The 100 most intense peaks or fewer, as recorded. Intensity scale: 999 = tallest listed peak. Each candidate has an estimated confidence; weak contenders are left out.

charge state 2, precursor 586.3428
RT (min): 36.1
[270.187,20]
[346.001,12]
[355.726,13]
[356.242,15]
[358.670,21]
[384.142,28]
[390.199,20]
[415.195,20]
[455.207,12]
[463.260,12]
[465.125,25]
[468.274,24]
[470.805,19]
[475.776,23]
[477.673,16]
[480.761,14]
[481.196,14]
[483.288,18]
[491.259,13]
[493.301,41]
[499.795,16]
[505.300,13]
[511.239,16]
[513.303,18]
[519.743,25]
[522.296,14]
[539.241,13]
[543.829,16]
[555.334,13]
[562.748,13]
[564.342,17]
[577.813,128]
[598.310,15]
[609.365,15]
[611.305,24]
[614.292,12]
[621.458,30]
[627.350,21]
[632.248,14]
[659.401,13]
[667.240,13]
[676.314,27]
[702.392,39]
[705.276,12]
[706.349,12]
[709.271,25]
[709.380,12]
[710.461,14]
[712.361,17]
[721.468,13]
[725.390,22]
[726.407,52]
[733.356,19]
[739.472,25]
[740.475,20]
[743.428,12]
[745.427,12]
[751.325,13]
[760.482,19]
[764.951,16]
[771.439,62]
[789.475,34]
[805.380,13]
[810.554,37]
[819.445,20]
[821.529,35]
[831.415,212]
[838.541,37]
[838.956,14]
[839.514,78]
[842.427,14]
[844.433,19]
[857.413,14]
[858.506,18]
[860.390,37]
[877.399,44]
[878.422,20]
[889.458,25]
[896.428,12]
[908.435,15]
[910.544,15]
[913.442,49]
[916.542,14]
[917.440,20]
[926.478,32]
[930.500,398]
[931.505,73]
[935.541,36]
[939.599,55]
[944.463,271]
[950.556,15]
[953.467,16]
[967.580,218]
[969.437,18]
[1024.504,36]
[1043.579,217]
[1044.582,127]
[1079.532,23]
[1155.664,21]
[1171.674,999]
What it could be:
  KLVERLVEW (0.99)
Calculated mass: 1170.6761 Da
Intensity explained: 60%
Backbone bonds with an ion: 7 of 8
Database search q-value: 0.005
Observed mass: 1170.671 Da
Order taken from the database: R5-L6
Peak annotations: {"1171.67": "precursor", "930.50": "y7", "967.58": "b8", "1043.58": "y8", "831.42": "y6", "577.81": "precursor-17(2+)", "1044.58": "y8 iso1", "931.51": "y7 iso1", "939.60": "a8", "913.44": "y7-17", "702.39": "y5", "838.54": "b7", "810.55": "a7", "821.53": "b7-17", "739.47": "b6", "475.78": "b8-17(2+)", "415.20": "y3-18", "740.48": "b6 iso1", "513.30": "y8-18(2+)", "950.56": "b8-17", "609.37": "b5-17", "522.30": "y8(2+)", "721.47": "b6-18"}

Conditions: Sample source (organism): Homo sapiens. Pleural effusion cells lysed; HLA class I complexes immunoprecipitated with W6/32 on Protein A resin, eluted with 10% acetic acid, filtered through a 5 kDa cutoff; Evosep One Whisper 20 SPD, timsTOF Pro 2 DDA with iRT peptides. Sample details: material: pleural effusion cells; clinical group: epithelioid malignant pleural mesothelioma; extract: HLA class I peptides (W6/32 immunoprecipitation). Proteolytic digestion was not part of the sample preparation. Instrument for these spectra: Bruker Daltonics timsTOF series.